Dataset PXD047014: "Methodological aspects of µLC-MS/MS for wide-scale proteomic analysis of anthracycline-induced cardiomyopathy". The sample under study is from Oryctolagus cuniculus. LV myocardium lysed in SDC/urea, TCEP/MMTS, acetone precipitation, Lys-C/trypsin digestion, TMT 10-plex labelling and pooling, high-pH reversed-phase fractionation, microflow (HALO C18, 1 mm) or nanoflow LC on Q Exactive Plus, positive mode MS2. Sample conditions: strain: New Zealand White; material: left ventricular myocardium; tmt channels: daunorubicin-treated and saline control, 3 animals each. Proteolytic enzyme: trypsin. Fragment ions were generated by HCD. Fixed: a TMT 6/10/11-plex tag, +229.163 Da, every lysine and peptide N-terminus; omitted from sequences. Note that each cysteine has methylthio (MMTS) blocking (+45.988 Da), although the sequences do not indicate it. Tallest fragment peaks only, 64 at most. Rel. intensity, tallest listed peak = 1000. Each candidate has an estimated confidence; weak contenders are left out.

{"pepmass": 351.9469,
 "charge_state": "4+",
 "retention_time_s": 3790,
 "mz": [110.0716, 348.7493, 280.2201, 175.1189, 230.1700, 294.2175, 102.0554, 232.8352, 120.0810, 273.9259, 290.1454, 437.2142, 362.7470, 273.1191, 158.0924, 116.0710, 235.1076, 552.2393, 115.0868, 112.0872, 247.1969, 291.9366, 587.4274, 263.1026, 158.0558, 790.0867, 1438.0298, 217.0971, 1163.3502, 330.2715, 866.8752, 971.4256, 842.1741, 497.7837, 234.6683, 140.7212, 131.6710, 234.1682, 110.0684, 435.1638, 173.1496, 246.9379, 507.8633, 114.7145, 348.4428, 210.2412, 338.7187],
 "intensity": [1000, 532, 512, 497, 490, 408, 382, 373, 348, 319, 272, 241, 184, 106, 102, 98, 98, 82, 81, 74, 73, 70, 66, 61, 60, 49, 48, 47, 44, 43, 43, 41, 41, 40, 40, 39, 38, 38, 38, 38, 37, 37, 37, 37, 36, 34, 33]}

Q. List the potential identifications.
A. KHEDFDR - firm

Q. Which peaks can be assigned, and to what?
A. 102.0554 [imm E]; 110.0716 [imm H]; 112.0872 [imm R-NH3]; 120.0810 [imm F]; 158.0924 [y1-NH3]; 175.1189 [y1]; 230.1700 [intact tag]; 235.1076 [internal-DF-CO]; 263.1026 [internal-DF]; 273.1191 [y2-NH3]; 290.1454 [y2]; 294.2175 [b1++]; 362.7470 [b2++]; 437.2142 [y3]; 552.2393 [y4]; 587.4274 [b1]

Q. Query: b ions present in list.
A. b1 and b2.

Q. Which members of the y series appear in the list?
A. y1, y2, y3 and y4.

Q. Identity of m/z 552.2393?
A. Ion: y4. m/z: 552.2393. Corresponds to the last 4 residues (DFDR), charge 1+.